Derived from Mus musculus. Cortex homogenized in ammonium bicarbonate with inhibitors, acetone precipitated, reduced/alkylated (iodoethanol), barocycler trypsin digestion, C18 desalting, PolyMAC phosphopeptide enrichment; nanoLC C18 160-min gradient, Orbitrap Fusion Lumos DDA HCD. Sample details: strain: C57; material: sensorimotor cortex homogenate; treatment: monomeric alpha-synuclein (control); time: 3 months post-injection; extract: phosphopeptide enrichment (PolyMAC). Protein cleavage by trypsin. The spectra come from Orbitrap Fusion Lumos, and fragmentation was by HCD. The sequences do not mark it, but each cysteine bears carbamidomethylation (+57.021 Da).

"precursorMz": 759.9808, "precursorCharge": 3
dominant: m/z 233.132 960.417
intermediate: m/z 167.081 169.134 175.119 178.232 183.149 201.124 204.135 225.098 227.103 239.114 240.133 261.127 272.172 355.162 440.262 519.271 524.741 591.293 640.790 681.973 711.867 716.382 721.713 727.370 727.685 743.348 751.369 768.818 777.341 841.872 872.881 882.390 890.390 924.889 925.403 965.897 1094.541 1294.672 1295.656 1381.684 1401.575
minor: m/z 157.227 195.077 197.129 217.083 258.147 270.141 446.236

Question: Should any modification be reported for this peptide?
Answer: Yes, namely oxidation on M1 and phosphorylation on S4.

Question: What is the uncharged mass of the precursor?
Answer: 2276.921 Da, from (m/z − 1.00728) × 3.

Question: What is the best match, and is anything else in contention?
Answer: M(ox)IAS(ph)PEGSETMREEDACLR
Confidence in the match: 99%

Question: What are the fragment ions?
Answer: 175.119 -> y1; 197.129 -> b2-CH4SO; 217.083 -> internal-SE; 227.103 -> internal-PE; 233.132 -> a2; 261.127 -> b2; 519.271 -> y4; 524.741 -> y8^2; 640.790 -> y10^2; 768.818 -> y13-NH3^2; 777.341 -> y13^2; 890.390 -> y15^2; 924.889 -> y16-H3PO4^2; 960.417 -> y17-H3PO4^2

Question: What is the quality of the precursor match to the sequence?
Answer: With a calculated m/z of 759.9777, the error comes to +4.1 ppm.

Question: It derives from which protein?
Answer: Erythrocyte membrane protein band 4.1 like 1 (Epb41l1, E9PV14), residues 632 to 650.